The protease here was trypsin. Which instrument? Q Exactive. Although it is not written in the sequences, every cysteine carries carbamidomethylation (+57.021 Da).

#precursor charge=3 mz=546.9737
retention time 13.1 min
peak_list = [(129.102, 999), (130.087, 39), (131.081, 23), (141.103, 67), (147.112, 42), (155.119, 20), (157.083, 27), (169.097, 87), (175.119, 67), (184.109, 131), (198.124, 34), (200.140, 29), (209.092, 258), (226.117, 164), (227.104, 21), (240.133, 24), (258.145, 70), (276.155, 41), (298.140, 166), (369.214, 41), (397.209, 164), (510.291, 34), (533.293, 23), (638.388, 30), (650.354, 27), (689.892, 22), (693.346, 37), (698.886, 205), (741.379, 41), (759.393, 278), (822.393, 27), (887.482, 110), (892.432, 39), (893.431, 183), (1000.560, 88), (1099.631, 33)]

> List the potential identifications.
NKPAEVIKPEKEEK
How sure: 0.99

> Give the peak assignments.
[(147.112, "y1"), (276.155, "y2"), (533.293, "y4"), (759.393, "y6"), (887.482, "y7"), (1000.560, "y8"), (1099.631, "y9"), (650.354, "y11^2+"), (698.886, "y12^2+"), (129.102, "y1-H2O"), (130.087, "y1-NH3"), (258.145, "y2-H2O"), (741.379, "y6-H2O"), (226.117, "b2-NH3"), (298.140, "PAE internal"), (397.209, "PAEV internal"), (510.291, "PAEVI internal"), (638.388, "PAEVIK internal")]

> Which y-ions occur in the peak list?
y1, y2, y4, y6, y7, y8, y9, y11 and y12.

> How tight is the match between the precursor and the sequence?
The m/z should be 546.9736 in theory, so the error is +0.3 ppm.

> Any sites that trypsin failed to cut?
Cleavage did not occur after K11; the total is 1.

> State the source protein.
Hyaluronan/mRNA-binding protein domain-containing protein (DPMN_092745, A0A9D4R0C1), residues 64 to 77.